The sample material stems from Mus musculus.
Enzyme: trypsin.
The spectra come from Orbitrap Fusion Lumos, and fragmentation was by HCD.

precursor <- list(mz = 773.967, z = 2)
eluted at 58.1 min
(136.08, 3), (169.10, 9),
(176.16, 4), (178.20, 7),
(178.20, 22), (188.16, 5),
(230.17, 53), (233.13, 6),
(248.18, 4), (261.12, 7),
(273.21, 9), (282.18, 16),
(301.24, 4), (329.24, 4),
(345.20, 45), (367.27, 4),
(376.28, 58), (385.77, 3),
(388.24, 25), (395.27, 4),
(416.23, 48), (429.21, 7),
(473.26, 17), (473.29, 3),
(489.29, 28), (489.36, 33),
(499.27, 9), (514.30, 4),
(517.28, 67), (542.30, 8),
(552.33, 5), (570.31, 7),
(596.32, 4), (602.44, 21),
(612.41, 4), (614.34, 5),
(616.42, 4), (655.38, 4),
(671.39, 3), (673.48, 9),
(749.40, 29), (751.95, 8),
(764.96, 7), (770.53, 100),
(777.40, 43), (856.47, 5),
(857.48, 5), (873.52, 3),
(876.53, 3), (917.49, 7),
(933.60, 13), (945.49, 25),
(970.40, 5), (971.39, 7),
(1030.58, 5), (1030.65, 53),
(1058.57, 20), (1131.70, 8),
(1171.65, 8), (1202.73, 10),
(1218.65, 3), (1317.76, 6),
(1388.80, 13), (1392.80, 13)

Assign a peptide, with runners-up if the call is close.
* (tmt)-DATPYPALIK(tmt) (almost certain, 99%)

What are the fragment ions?
  376.28 y1
  489.36 y2
  602.44 y3
  673.48 y4
  770.53 y5
  385.77 y5^2+
  933.60 y6
  1030.65 y7
  1131.70 y8
  1202.73 y9
  345.20 b1
  416.23 b2
  517.28 b3
  614.34 b4
  777.40 b5
  945.49 b7
  1058.57 b8
  1171.65 b9
  499.27 b3-H2O
  596.32 b4-H2O
  388.24 a2
  489.29 a3
  749.40 a5
  917.49 a7
  1030.58 a8
  764.96 p-H2O^2+
  169.10 internal-PA
  233.13 internal-PY-CO
  261.12 internal-PY
  282.18 internal-PAL
  395.27 internal-PALI
  429.21 internal-PYPA
  542.30 internal-PYPAL
  655.38 internal-PYPALI
  136.08 immonium Y
  230.17 cleaved tag

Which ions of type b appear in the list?
b1, b2, b3, b4, b5, b7, b8 and b9.

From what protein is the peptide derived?
Insulin-degrading enzyme (Ide, Q9JHR7), residues 543 to 552.